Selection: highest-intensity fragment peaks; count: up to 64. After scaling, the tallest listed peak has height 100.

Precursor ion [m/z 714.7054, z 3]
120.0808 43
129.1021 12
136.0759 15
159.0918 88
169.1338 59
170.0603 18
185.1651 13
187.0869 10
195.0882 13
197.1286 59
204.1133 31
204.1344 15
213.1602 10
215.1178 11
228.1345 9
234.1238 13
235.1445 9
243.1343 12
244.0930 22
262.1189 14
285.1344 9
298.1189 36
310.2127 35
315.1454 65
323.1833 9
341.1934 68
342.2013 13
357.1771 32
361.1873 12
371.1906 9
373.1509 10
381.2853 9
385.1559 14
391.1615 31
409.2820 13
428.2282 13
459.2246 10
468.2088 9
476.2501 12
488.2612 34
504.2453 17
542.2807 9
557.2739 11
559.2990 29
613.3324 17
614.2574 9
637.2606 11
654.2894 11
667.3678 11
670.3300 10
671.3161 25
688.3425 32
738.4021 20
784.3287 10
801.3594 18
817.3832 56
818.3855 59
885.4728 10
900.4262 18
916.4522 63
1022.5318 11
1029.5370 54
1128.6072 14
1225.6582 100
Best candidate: WQIENFVPVLVEEAFHGK, probability 99%
Modified residues: none | Monoisotopic mass: 2141.0946 Da | Precursor mass error: -0.1 ppm | Matched intensity: 85% | Backbone bonds with an ion: 15 of 17 | Measured neutral mass: 2141.094 Da | Stretches of unproven order: W1-Q2, G17-K18
Peak annotations: 204.1344 -> y2, 341.1934 -> y3, 488.2612 -> y4, 559.2990 -> y5, 688.3425 -> y6, 817.3832 -> y7, 916.4522 -> y8, 1029.5370 -> y9, 1128.6072 -> y10, 1225.6582 -> y11, 613.3324 -> y11++, 315.1454 -> b2, 428.2282 -> b3, 557.2739 -> b4, 671.3161 -> b5, 818.3855 -> b6, 129.1021 -> y1-H2O, 323.1833 -> y3-H2O, 670.3300 -> y6-H2O, 298.1189 -> b2-NH3, 654.2894 -> b5-NH3, 801.3594 -> b6-NH3, 900.4262 -> b7-NH3, 169.1338 -> int. VP-CO, 185.1651 -> int. VL-CO, 195.0882 -> int. HG, 197.1286 -> int. VP, 213.1602 -> int. VL, 234.1238 -> int. NF-CO, 243.1343 -> int. IE, 244.0930 -> int. EN, 262.1189 -> int. NF, 285.1344 -> int. FH, 310.2127 -> int. PVL, 342.2013 -> int. LVE, 357.1771 -> int. IEN, 361.1873 -> int. NFV, 371.1906 -> int. QIE, 373.1509 -> int. ENF-H2O, 391.1615 -> int. ENF, 409.2820 -> int. VPVL, 504.2453 -> int. IENF, 667.3678 -> int. PVLVEE, 120.0808 -> imm(F), 159.0918 -> imm(W)

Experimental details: The sample originates from Homo sapiens. The data were collected using HCD fragmentation.